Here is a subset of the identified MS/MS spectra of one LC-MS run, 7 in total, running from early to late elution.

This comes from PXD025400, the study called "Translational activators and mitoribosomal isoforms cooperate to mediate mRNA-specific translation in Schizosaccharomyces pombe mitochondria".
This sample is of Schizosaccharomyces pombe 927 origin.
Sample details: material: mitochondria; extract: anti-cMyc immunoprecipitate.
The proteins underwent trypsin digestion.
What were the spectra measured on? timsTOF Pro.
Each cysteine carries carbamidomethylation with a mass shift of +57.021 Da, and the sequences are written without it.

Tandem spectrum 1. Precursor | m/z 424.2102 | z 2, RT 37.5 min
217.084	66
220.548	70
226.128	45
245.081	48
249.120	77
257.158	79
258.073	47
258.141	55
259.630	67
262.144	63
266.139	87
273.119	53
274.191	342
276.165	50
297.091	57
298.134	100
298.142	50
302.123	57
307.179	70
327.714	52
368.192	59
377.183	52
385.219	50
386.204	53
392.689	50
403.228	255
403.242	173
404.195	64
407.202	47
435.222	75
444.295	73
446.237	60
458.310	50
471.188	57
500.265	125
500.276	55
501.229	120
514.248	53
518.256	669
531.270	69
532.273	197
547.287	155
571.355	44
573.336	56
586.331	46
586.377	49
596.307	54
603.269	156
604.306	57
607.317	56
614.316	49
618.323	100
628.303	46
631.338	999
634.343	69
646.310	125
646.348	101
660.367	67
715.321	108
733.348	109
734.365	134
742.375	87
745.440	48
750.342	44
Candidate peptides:
  SELDEVR | fairly confident, 95%
Annotation: y2+ = 274.191, y3+ = 403.228, y4+ = 518.256, y4++ = 259.630, y5+ = 631.338, b2+ = 217.084, y2-NH3+ = 257.158, y3-H2O+ = 385.219, y3-NH3+ = 386.204, y4-NH3+ = 501.229, y5-NH3+ = 614.316, y6-H2O+ = 742.375

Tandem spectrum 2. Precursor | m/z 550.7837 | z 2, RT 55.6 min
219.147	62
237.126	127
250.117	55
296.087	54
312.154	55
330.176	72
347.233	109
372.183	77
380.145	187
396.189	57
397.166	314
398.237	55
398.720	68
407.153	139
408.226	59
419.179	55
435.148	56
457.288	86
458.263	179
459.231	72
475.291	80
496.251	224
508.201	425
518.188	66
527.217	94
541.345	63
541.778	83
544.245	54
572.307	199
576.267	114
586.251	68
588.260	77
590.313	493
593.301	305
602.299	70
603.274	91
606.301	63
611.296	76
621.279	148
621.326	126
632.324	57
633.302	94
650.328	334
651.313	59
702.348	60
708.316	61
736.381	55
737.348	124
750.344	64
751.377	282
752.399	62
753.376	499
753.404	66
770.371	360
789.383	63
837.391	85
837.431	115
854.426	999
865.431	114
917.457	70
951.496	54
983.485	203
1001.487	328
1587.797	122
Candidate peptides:
  VFTYDQLSK | confident, 99%
Annotation: y3+ = 347.233, y4+ = 475.291, y5+ = 590.313, y6+ = 753.376, y7+ = 854.426, y8+ = 1001.487, y4-NH3+ = 458.263, y5-H2O+ = 572.307, y7-NH3+ = 837.391, y8-H2O+ = 983.485, b3-H2O+ = 330.176, a2+ = 219.147, precursor-H2O++ = 541.778, int. TYD = 380.145, int. YDQ = 407.153, int. TYDQ = 508.201, int. FTYD = 527.217

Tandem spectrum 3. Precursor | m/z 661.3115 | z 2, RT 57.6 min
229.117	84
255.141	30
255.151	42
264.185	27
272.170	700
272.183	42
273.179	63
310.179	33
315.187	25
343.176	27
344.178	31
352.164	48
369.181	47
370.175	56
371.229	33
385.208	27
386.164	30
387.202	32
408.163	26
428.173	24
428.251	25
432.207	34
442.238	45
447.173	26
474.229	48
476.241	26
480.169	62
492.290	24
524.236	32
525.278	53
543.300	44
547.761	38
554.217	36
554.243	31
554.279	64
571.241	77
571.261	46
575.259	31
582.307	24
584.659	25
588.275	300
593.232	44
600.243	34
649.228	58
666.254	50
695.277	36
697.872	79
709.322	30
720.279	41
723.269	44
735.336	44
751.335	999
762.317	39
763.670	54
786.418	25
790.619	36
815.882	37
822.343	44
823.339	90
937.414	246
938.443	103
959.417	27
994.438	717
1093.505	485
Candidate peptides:
  EVVGWYNSDPR | confident, 99%
Annotation: y2+ = 272.170, y3+ = 387.202, y4+ = 474.229, y5+ = 588.275, y6+ = 751.335, y7+ = 937.414, y8+ = 994.438, y9+ = 1093.505, b2+ = 229.117, b4+ = 385.208, y2-NH3+ = 255.141, y3-NH3+ = 370.175, y5-NH3+ = 571.241, b3-H2O+ = 310.179, int. VGW = 343.176, int. YNSD = 480.169

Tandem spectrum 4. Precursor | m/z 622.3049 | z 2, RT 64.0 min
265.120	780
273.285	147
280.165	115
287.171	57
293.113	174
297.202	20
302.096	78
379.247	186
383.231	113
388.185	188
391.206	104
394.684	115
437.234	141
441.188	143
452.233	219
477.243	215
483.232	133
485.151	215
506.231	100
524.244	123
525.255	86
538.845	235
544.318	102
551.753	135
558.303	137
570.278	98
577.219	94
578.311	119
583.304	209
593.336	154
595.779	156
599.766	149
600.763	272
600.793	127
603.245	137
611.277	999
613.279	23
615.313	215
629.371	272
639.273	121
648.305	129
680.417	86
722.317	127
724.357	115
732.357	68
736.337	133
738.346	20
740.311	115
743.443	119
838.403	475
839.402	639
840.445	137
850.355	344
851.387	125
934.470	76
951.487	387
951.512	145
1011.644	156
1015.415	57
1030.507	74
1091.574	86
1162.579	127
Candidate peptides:
  EYLNLSEGYR | confident, 99%
Annotation: y4+ = 524.244, y5+ = 611.277, y6+ = 724.357, y7+ = 838.403, y8+ = 951.487, b2+ = 293.113, y4-H2O+ = 506.231, b3-H2O+ = 388.185, b5-H2O+ = 615.313, a2+ = 265.120

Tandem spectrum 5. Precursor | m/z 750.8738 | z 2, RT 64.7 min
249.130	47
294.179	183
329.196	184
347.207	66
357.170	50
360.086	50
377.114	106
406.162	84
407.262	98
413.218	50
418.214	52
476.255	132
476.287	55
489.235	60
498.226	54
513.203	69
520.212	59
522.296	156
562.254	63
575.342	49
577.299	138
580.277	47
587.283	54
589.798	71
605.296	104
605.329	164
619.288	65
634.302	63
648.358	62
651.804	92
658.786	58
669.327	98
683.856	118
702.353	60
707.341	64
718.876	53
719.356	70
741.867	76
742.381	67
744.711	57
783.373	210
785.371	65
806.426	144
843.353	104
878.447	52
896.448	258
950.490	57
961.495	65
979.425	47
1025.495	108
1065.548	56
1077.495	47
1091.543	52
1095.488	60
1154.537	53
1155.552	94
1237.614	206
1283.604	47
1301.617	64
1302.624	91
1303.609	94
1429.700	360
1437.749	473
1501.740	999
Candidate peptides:
  AKFEEINM[+15.9949]DLFK | confident, 99%
Annotation: y2+ = 294.179, y3+ = 407.262, y4+ = 522.296, y5+ = 669.327, y6+ = 783.373, y7+ = 896.448, y8+ = 1025.495, y9+ = 1154.537, y10+ = 1301.617, y11+ = 1429.700, b3+ = 347.207, b4+ = 476.255, b5+ = 605.296, y5-CH4SO+ = 605.329, y7-H2O+ = 878.447, y8-CH4SO+ = 961.495, y10-CH4SO+ = 1237.614, y10-H2O+ = 1283.604, b3-H2O+ = 329.196, b5-H2O+ = 587.283, a5+ = 577.299, precursor-CH4SO++ = 718.876, precursor-H2O++ = 741.867, int. NM[+15.9949]D = 377.114, int. FEE = 406.162, y10+ isotope = 1302.624

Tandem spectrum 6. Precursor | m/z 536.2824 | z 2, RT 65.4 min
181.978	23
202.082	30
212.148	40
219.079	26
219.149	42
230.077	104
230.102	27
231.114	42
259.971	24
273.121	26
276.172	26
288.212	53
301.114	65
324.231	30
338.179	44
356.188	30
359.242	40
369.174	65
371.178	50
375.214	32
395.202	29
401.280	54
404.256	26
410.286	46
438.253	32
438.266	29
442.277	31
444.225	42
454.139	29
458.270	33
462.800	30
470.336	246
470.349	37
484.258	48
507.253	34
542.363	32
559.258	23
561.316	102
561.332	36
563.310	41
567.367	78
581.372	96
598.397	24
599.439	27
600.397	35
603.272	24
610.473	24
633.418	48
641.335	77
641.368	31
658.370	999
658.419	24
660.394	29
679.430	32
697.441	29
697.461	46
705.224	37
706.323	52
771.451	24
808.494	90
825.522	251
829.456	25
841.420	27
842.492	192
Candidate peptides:
  DNAIPCIIR | confident, 99%
Annotation: y4+ = 561.316, y5+ = 658.370, y6+ = 771.451, y7+ = 842.492, b2+ = 230.077, b3+ = 301.114, a2+ = 202.082, a3+ = 273.121, int. IPCI = 484.258

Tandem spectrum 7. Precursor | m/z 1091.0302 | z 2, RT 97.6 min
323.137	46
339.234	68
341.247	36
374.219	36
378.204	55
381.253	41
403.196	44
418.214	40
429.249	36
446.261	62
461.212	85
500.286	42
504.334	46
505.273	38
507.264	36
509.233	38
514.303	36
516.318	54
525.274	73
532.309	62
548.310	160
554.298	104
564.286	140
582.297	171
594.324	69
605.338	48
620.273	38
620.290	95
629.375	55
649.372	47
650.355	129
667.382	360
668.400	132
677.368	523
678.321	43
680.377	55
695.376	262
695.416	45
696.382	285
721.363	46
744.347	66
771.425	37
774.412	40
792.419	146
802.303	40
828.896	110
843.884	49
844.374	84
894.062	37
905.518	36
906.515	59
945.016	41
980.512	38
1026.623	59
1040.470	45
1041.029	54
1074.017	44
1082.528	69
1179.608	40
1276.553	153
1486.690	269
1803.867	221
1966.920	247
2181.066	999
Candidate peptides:
  TLYFGLPLPDSELDDTGEAK | fairly confident, 90%
Annotation: y6+ = 620.290, y12+ = 1276.553, y14+ = 1486.690, y16++ = 828.896, y17+ = 1803.867, y18+ = 1966.920, b3+ = 378.204, b4+ = 525.274, b5+ = 582.297, b6+ = 695.376, b7+ = 792.419, b8+ = 905.518, b4-H2O+ = 507.264, b5-H2O+ = 564.286, b6-H2O+ = 677.368, b7-H2O+ = 774.412, a5+ = 554.298, a6+ = 667.382, precursor-NH3++ = 1082.528, precursor+ = 2181.066